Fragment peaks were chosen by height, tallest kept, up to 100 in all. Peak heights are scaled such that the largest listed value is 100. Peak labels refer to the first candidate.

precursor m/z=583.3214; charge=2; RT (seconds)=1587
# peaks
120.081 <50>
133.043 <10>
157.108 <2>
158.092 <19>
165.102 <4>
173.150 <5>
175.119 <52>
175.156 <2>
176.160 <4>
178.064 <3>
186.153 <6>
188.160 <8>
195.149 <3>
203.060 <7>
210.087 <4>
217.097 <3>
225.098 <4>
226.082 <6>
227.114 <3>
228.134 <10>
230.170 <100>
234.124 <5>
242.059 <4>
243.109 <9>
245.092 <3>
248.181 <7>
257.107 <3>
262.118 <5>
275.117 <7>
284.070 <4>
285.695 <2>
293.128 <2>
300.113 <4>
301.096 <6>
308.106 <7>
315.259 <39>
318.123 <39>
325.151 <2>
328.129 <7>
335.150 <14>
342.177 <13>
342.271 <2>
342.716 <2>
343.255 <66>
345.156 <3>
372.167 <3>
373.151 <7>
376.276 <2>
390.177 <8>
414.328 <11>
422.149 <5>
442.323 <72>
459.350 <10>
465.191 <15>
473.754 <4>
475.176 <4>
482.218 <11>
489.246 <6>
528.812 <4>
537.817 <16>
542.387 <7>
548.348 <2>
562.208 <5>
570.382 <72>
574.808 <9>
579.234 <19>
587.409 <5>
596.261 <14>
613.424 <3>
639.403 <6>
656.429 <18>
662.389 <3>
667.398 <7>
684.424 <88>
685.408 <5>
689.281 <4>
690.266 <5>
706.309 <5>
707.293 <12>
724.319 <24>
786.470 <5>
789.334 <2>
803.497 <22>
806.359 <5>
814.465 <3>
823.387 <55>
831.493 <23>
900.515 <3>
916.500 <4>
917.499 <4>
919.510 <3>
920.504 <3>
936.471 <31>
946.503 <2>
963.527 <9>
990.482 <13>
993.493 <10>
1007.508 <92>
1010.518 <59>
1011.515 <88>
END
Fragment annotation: [(175.119, "y1"), (335.150, "y2"), (482.218, "y3"), (596.261, "y4"), (724.319, "y5"), (823.387, "y6"), (343.255, "b1"), (442.323, "b2"), (570.382, "b3"), (684.424, "b4"), (831.493, "b5"), (157.108, "y1-H2O"), (158.092, "y1-NH3"), (318.123, "y2-NH3"), (465.191, "y3-NH3"), (579.234, "y4-NH3"), (707.293, "y5-NH3"), (806.359, "y6-NH3"), (667.398, "b4-NH3"), (814.465, "b5-NH3"), (315.259, "a1"), (414.328, "a2"), (542.387, "a3"), (656.429, "a4"), (803.497, "a5"), (574.808, "p-NH3(2+)"), (228.134, "internal-VQ"), (234.124, "internal-NF-CO"), (243.109, "internal-QN"), (262.118, "internal-NF"), (308.106, "internal-FC(+57.02)"), (342.177, "internal-VQN"), (390.177, "internal-QNF"), (422.149, "internal-NFC(+57.02)"), (489.246, "internal-VQNF"), (120.081, "imm(F)"), (133.043, "imm(C(cam))"), (230.170, "intact tag")]
Suggested sequence: (+229.16)-LVQNFC(+57.02)R
Reliability: very strong
Calculated monoisotopic mass: 1164.6277 Da
Precursor error: +0.5 ppm
Matched intensity: 64%
Cleavages seen: 6 of 6
Protein's organism: Rattus norvegicus

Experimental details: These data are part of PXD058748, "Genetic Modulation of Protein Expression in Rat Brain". Source species: Rattus norvegicus. Sample conditions: material: whole brain. The peptides result from digestion with trypsin. Setup: Orbitrap Fusion, HCD.